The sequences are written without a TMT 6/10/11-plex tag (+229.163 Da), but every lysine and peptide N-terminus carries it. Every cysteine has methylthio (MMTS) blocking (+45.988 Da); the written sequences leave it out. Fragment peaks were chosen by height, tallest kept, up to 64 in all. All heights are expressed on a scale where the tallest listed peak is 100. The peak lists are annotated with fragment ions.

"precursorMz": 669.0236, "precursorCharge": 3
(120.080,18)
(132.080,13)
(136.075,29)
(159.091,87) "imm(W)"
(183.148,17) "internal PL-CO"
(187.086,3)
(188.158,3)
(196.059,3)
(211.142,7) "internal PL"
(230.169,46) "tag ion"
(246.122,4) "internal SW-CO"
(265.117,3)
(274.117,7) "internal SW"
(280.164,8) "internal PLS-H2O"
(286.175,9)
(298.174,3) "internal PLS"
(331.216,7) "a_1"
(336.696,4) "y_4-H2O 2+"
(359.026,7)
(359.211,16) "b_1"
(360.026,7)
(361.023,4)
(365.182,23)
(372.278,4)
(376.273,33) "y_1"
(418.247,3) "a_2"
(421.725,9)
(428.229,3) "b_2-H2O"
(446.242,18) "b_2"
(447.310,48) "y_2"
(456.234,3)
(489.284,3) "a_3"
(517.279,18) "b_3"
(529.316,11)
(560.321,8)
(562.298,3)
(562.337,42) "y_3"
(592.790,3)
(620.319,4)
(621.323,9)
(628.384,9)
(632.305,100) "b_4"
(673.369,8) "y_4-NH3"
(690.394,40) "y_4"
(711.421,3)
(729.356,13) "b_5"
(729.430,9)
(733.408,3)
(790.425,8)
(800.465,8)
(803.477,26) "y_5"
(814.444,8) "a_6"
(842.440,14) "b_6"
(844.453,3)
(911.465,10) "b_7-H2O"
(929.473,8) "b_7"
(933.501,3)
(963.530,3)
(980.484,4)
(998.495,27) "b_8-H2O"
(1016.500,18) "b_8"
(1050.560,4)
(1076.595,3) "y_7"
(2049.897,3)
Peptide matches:
#1 ESADPLSSWLQDAK [99%]
Molecular formula: C83[13C]8H143N19[15N]2O29; Monoisotopic mass: 2004.0570 Da; Bond coverage: 13 of 13; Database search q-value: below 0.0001; Measured neutral mass: 2004.049 Da; Stretches of unproven order: none

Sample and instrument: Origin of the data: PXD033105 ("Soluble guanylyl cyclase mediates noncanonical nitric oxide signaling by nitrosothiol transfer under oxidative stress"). Species in the dataset: Mus musculus and Rattus norvegicus. The study asks how soluble guanylyl cyclase (GC1) alpha subunit transfers nitrosothiols to other proteins (transnitrosation) under oxidative stress, including to oxidized thioredoxin 1 and RhoA. Cysteine S-nitrosation targets were identified by TMT-labelled quantitative proteomics with biotin-switch enrichment of modified peptides. Proteolysis was carried out with trypsin. The measurements were made on Q Exactive HF.